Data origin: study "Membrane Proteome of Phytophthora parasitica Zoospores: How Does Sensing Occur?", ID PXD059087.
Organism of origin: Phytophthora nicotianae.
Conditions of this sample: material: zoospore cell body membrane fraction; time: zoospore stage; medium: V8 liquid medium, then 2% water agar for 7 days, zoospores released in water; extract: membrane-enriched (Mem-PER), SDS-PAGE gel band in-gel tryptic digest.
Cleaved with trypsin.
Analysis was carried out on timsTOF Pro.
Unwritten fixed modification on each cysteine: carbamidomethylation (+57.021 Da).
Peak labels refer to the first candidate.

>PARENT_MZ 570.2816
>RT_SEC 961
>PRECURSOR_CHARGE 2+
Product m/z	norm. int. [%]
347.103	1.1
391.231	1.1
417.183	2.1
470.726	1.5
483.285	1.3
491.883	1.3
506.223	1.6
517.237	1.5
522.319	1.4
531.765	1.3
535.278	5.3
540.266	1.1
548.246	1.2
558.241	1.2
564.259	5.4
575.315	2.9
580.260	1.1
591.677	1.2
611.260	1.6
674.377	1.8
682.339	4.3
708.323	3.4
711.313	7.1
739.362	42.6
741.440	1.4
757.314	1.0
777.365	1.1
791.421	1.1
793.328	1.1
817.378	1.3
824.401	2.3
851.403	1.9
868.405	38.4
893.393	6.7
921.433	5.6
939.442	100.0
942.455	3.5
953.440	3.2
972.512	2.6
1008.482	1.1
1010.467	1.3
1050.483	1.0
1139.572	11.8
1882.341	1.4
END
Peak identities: y5 at 535.278; y6 at 682.339; y7 at 739.362; y8 at 868.405; y9 at 939.442; y9-H2O at 921.433; b8-H2O at 817.378
Putative peptide: SIAEGFTESAK (confidence 99%)
Modified residues: none
Chemical formula: C49H78N12O19
Calculated mass: 1138.5506 Da
Matched intensity: 70%
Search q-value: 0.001
Measured neutral mass: 1138.549 Da
Apparently also in the isolation window: EGEIFACDAK (2+, m/z 570.26): y6 at 711.313; y7 at 824.401; y8 at 953.440; y9 at 1010.467